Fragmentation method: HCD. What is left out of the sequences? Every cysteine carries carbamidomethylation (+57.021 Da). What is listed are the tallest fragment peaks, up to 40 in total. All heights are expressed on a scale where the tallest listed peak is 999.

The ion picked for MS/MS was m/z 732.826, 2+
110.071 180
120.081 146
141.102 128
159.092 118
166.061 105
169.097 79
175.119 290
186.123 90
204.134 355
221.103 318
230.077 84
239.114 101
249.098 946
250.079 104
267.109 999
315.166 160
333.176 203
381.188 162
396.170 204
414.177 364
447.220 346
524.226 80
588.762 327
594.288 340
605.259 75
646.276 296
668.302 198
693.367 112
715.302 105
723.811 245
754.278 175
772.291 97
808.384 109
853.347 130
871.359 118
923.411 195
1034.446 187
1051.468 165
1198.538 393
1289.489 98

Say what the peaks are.
204.134 [y2] | 333.176 [y3] | 447.220 [y4] | 594.288 [y5] | 808.384 [y7] | 923.411 [y8] | 1051.468 [y9] | 1198.538 [y10] | 668.302 [y11++] | 267.109 [b2] | 414.177 [b3] | 772.291 [b6] | 871.359 [b7] | 186.123 [y2-H2O] | 315.166 [y3-H2O] | 1034.446 [y9-NH3] | 249.098 [b2-H2O] | 396.170 [b3-H2O] | 524.226 [b4-H2O] | 754.278 [b6-H2O] | 853.347 [b7-H2O] | 239.114 [a2] | 110.071 [imm. H] | 120.081 [imm. F]

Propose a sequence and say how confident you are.
EHFQDDVFNEKG
Confidence in the match: 0.99

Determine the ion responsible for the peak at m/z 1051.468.
The ion observed at m/z 1051.468 is y9. It represents the last 9 residues (QDDVFNEKG), charge 1+.

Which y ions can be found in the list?
y2, y3, y4, y5, y7, y8, y9, y10 and y11.

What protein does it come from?
Nicotinamide phosphoribosyltransferase (NAMPT, P43490), residues 89 to 100.

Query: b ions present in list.
b2, b3, b6 and b7.